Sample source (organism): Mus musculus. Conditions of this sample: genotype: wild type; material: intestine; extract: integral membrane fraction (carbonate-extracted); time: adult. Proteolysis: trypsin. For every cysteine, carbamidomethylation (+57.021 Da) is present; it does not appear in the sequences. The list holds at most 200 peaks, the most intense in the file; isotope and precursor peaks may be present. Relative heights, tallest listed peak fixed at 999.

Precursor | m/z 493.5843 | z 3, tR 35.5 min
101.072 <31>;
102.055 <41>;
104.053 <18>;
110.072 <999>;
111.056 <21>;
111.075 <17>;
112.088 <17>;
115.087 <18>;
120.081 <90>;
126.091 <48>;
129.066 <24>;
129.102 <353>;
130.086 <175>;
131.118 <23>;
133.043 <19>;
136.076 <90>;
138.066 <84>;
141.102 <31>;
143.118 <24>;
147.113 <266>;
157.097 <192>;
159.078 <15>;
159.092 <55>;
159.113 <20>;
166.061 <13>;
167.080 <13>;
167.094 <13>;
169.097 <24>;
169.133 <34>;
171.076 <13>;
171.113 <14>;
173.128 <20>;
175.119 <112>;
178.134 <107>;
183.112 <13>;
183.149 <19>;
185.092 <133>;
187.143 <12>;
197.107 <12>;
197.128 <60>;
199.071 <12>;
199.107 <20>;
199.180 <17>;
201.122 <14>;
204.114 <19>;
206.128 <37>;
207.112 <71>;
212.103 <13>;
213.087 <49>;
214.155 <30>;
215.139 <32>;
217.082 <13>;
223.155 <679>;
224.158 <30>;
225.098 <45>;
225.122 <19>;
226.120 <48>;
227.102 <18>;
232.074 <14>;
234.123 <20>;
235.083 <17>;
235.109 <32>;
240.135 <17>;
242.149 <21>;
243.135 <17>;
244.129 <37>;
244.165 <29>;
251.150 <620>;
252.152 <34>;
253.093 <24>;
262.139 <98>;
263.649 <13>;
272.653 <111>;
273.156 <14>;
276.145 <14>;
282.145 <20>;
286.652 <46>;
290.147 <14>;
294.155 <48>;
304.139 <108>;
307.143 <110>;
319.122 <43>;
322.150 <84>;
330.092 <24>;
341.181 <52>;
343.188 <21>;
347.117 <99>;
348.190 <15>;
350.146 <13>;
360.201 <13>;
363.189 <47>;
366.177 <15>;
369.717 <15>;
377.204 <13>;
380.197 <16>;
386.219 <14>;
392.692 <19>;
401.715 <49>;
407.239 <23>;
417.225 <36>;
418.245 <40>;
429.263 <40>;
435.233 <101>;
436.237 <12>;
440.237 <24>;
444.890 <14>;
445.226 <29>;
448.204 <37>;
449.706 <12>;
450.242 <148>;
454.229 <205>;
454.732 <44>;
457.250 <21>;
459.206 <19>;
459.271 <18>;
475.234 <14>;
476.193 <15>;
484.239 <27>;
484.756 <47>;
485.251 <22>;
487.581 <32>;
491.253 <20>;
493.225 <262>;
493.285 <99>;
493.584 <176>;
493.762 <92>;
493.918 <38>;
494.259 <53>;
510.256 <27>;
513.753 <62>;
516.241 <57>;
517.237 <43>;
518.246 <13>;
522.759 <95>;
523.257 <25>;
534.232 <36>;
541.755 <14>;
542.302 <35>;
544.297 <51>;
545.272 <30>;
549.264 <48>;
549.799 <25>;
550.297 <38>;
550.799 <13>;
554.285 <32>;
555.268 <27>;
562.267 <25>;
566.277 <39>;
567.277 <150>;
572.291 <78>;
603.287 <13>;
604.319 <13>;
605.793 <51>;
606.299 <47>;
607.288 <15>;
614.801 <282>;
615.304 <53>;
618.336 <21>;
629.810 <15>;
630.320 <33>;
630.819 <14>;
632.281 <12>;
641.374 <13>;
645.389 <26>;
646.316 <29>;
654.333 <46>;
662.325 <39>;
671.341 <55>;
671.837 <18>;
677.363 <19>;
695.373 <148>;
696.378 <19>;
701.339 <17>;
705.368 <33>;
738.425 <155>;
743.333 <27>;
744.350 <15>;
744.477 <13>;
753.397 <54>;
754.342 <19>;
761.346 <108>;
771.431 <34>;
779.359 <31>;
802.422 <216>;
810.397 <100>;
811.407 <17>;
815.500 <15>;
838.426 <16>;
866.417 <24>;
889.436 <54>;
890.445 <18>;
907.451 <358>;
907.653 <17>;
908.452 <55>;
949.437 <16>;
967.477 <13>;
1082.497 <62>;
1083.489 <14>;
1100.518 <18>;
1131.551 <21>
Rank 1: HLPSHPDKGFTDK
Probability correct: 0.99
PTMs: none | Precursor mass error: -0.2 ppm | Matched intensity: 60% | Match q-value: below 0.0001 | Protein: Long-chain fatty acid transport protein 4 (Slc27a4, Q91VE0) | Protein's organism: Mus musculus | Precursor neutral mass: 1477.731 Da
Ion assignments: immonium H 110.072; immonium H 13C 111.075; immonium F 120.081; y(1)-H2O 129.102; y(1)-NH3 130.086; y(1) 147.113; internal PS-CO 157.097; internal PS-H2O 167.080; internal PS 185.092; internal TD-H2O 199.071; internal PD 213.087; internal TD 217.082; a(2) 223.155; a(2) 13C 224.158; internal SH 225.098; y(2)-H2O 244.129; b(2) 251.150; b(2) 13C 252.152; y(2) 262.139; b(5) 2+ 286.652; internal PSH-H2O 304.139; internal PSH 322.150; internal PDK 341.181; y(6) 2+ 348.190; internal HPD 350.146; y(3) 363.189; b(7) 2+ 392.692; a(4) 407.239; b(4)-H2O 417.225; b(4) 435.233; b(4) 13C 436.237; y(8)-H2O 2+ 445.226; y(8) 2+ 454.229; y(8) 2+ 13C 454.732; b(9) 2+ 485.251; p-H2O 3+ 487.581; p 3+ 493.584; p 3+ 13C 493.918; y(4) 510.256; y(9)-H2O 2+ 513.753; y(9) 2+ 522.759; y(9) 2+ 13C 523.257; internal PSHPD 534.232; a(5) 544.297; internal PDKGF 545.272; y(5)-H2O 549.264; b(5)-H2O 554.285; y(10) 2+ 566.277; y(5) 567.277; b(5) 572.291; y(11)-H2O 2+ 605.793; y(11)-H2O 2+ 13C 606.299; y(11) 2+ 614.801; y(11) 2+ 13C 615.304; internal PDKGFT 646.316; internal PSHPDK 662.325; y(12) 2+ 671.341; y(12) 2+ 13C 671.837; y(6)-H2O 677.363; y(6) 695.373; y(6) 13C 696.378; y(7) 810.397; y(7) 13C 811.407; y(8)-H2O 889.436; y(8)-H2O 13C 890.445; y(8) 907.451; y(8) 13C 908.452; y(10) 1131.551